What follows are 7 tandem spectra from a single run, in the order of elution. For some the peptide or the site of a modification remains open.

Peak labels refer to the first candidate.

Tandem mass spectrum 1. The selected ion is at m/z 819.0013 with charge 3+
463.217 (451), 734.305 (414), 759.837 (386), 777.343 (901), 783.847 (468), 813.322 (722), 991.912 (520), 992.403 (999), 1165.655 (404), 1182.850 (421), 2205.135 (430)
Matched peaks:
777.343 y7
734.305 y13^2+
783.847 y14^2+ +V
991.912 y18^2+
813.322 precursor-NH3^3+
Potential peptides:
1) DDNKGDEDVSMDDNKGDEDVSR	possible, 60%
2) something unlisted	possible, 40%

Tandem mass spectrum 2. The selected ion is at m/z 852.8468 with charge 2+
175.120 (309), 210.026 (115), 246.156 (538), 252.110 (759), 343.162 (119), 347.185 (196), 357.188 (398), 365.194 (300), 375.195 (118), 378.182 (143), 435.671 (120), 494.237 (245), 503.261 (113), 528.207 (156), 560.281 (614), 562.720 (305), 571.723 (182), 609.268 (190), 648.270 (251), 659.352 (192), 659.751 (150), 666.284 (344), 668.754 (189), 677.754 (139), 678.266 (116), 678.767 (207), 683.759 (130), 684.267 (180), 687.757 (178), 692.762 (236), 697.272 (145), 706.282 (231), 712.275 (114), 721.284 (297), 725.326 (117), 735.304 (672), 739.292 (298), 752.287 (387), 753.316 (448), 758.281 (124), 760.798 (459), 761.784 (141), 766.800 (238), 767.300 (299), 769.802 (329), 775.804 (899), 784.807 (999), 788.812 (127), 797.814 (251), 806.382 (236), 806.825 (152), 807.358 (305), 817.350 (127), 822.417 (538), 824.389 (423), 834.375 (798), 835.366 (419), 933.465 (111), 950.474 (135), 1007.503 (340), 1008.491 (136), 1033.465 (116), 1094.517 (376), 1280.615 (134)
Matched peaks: no assignments
Potential peptides: none found

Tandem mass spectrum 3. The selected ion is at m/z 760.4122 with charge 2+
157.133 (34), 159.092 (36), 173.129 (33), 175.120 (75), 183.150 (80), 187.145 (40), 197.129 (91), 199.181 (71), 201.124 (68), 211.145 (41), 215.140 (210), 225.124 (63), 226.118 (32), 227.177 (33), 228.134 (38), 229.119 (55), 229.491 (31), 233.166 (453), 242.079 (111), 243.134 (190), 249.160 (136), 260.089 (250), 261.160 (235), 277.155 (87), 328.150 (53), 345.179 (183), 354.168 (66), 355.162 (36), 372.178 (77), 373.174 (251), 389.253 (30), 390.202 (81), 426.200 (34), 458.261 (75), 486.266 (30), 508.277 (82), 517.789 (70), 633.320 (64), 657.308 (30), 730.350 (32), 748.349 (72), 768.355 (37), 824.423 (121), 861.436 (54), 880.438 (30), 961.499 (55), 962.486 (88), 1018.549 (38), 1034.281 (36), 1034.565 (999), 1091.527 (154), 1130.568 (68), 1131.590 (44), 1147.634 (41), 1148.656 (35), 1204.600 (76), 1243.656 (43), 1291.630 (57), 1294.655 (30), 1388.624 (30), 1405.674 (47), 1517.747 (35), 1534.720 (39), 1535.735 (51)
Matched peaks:
175.120 y1 +R
824.423 y7
1034.565 y9 +PL
517.789 y9^2+
260.089 b3 +GSD
373.174 b4 +L
242.079 b3-H2O
355.162 b4-H2O
345.179 a4
Potential peptides:
1) GSDLIPLSSQFSLR	probable, 90%
Precursor mass error: +3.7 ppm; Bond coverage: 5 of 13
Looks chimeric with: FLEIEIENSIETLDEDKNK (3+, m/z 760.39): b2 261.160, y3 389.253, b3 390.202, y5 633.320, y6 748.349, y7 861.436, y8 962.486, y9 1091.527, y13 1534.720

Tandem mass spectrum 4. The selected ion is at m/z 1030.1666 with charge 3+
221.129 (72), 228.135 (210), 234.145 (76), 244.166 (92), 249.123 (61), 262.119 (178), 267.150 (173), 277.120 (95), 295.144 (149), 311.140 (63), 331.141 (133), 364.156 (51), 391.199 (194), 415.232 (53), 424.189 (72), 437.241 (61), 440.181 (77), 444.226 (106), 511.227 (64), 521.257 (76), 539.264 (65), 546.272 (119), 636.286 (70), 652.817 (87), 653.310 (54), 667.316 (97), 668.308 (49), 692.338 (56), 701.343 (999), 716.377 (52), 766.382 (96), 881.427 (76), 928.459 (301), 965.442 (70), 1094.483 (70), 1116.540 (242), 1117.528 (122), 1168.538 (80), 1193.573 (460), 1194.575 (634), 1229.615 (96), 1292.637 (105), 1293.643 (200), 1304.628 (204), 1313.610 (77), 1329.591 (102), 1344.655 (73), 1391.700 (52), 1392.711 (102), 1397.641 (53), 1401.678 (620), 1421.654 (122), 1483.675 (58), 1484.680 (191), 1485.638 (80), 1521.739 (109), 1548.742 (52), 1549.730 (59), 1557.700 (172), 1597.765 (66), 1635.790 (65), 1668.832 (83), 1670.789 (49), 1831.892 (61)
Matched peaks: no assignments
Potential peptides: none found

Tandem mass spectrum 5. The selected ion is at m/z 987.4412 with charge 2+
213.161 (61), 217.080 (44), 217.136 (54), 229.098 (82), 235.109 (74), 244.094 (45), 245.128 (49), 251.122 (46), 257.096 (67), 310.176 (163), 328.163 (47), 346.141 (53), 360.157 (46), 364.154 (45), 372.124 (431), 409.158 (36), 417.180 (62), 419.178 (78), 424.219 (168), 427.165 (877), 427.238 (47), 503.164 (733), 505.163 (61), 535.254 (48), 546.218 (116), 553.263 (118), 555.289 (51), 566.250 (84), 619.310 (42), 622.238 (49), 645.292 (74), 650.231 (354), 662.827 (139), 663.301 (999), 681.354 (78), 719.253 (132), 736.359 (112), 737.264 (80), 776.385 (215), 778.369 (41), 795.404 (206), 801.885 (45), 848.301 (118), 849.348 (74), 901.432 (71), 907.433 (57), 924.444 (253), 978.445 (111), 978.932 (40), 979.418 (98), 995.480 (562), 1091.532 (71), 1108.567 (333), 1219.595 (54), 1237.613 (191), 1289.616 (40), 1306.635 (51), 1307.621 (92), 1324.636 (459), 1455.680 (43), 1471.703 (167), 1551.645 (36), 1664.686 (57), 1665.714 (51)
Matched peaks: no assignments
Potential peptides: no peptide assigned

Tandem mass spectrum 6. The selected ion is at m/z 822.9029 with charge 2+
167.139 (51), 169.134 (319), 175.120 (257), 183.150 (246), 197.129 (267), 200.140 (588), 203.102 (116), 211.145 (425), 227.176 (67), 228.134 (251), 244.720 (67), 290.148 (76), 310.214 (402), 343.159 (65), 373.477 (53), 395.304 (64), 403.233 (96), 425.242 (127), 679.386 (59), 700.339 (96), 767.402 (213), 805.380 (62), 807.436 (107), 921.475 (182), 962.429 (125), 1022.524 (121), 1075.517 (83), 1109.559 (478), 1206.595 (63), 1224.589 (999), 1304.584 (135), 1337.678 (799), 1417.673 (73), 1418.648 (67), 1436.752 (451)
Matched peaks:
700.339 y5
962.429 y7 +FD
1075.517 y8 +L
1304.584 y10 +ND
1417.673 y11 +L
228.134 b2 +NI
200.140 a2
Potential peptides:
1) NILNDLFDNEYFK	probable, 90%
Precursor mass error: +4.9 ppm; Bond coverage: 5 of 12

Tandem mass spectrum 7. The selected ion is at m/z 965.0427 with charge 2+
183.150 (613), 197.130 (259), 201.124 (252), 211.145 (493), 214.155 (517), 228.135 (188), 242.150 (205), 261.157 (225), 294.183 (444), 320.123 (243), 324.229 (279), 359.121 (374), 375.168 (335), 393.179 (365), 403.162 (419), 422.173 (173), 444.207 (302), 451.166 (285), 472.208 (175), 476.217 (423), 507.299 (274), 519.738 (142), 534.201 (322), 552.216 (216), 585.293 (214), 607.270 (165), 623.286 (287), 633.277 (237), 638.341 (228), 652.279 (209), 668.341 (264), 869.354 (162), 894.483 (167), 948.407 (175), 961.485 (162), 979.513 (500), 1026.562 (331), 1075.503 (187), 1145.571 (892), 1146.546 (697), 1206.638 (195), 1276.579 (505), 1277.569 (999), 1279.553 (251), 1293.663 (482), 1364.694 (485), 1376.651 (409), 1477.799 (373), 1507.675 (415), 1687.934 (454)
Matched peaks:
979.513 y9
1206.638 y12 +GGI
1293.663 y13 +S
1364.694 y14 +A
1477.799 y15 +I
1687.934 y17 +PI
242.150 b2 +QI
961.485 y9-H2O
638.341 y13-H2O^2+
214.155 a2
228.135 int GGI
324.229 int IPI
Potential peptides:
1) QIPIIASGGIFSGLDALEK	probable, 90%
Precursor mass error: +4.6 ppm; Bond coverage: 6 of 18

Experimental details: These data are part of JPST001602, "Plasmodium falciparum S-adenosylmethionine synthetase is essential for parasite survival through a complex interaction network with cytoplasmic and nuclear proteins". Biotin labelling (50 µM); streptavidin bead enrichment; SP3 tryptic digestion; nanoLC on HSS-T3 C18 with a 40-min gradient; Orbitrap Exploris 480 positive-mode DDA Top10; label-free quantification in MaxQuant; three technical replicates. Recorded for this sample: organism: Plasmodium falciparum; strain: NF54; extract: streptavidin pull-down of biotinylated proteins; method: nanoLC-MS/MS Orbitrap Exploris 480 DDA positive mode. The proteins had been digested by trypsin. Ions fragmented via HCD.